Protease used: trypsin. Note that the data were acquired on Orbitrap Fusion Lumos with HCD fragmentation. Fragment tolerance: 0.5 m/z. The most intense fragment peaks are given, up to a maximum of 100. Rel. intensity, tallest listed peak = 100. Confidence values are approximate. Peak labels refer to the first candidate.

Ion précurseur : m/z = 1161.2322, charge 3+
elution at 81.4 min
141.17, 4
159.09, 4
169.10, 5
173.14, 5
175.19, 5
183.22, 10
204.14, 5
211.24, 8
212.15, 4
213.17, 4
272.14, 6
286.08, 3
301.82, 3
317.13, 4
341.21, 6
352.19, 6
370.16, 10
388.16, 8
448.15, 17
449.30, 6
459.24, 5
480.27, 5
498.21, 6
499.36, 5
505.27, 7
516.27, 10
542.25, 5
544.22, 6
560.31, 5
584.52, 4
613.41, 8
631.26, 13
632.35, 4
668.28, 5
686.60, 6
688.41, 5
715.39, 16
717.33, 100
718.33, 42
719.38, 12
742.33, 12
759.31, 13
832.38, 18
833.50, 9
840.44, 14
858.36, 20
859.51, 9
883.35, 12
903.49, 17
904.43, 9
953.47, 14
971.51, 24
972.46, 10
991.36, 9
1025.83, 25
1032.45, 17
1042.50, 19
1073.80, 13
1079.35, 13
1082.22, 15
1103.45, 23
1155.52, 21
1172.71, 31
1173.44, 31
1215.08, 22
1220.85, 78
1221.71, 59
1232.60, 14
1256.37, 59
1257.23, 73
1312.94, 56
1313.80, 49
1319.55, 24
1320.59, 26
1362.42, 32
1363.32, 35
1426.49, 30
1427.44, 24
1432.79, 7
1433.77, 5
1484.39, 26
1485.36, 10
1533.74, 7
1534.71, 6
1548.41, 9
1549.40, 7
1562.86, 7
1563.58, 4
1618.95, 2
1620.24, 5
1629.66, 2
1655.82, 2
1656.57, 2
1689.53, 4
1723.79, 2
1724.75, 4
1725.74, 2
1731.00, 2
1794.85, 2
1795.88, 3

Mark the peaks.
b2 = 173.14 | y1 = 175.19 | b4 = 317.13 | b5-18 = 370.16 | b5 = 388.16 | y4 = 448.15 | y4 isotope = 449.30 | b6-18 = 498.21 | b6 = 516.27 | b7 = 631.26 | b7 isotope = 632.35 | b8 = 688.41 | y7 = 717.33 | y7 isotope = 718.33 | b9-17 = 742.33 | b9 = 759.31 | y8 = 832.38 | y8 isotope = 833.50 | b10-18 = 840.44 | b10 = 858.36 | b10 isotope = 859.51 | b19^2 = 883.35 | y9 = 903.49 | y9 isotope = 904.43 | b11-18 = 953.47 | b11 = 971.51 | b11 isotope = 972.46 | b22^2 = 1025.83 | y10 = 1032.45 | b12 = 1042.50 | b23^2 = 1082.22 | y11 = 1103.45 | precursor-18^3 = 1155.52 | y24^2 = 1220.85 | y12 = 1232.60 | y25^2 = 1256.37 | y26^2 = 1312.94 | y13 = 1319.55 | y27^2 = 1362.42 | y29^2 = 1426.49 | y15 = 1533.74 | y15 isotope = 1534.71 | y16-17 = 1629.66

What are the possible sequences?
ATGSAQDGAVIAPSRPLGDALTLSEAEADPGDGLCR (very strong)